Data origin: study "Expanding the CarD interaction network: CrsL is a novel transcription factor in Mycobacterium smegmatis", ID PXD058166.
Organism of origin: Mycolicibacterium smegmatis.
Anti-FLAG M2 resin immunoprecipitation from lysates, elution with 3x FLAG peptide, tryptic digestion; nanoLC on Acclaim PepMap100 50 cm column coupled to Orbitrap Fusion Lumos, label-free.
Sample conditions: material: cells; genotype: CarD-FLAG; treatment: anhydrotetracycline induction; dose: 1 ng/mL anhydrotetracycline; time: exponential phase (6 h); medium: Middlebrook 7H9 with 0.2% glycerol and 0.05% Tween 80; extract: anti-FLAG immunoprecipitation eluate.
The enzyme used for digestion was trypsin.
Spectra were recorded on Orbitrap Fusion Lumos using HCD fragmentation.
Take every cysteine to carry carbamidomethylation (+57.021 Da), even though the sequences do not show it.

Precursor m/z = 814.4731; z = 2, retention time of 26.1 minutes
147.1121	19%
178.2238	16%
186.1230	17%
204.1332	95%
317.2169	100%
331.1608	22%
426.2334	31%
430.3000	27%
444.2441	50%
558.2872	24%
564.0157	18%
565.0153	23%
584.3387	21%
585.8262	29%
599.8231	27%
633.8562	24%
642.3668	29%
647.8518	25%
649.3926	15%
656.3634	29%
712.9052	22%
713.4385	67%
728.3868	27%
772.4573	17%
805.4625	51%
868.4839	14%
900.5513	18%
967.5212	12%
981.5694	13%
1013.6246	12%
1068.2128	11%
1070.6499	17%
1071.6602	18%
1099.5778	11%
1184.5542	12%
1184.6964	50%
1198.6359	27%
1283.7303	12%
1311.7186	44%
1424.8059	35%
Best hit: SDKLNGLKENVIIGK (0.99)
Mods: none
Precursor error: +0.7 ppm
Matched intensity: 83%
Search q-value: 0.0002
Source protein: DNA-directed RNA polymerase subunit beta' (rpoC, A0QS66)
Protein positions: 1243-1257
Protein's organism: Mycolicibacterium smegmatis
Peak labels: y1 (147.1121), y2 (204.1332), y3 (317.2169), y4 (430.3000), y7 (772.4573), y8 (900.5513), y9 (1013.6246), y10 (1070.6499), y11 (1184.6964), y12(2+) (649.3926), y13(2+) (713.4385), b3 (331.1608), b4 (444.2441), b5 (558.2872), b7 (728.3868), b10 (1099.5778), b11 (1198.6359), b11(2+) (599.8231), b12 (1311.7186), b12(2+) (656.3634), b13 (1424.8059), b13(2+) (712.9052), y2-H2O (186.1230), y11-NH3(2+) (584.3387), b4-H2O (426.2334), b9-H2O (967.5212), b12-NH3(2+) (647.8518), a12 (1283.7303), p-H2O(2+) (805.4625), y10 M+1 (1071.6602)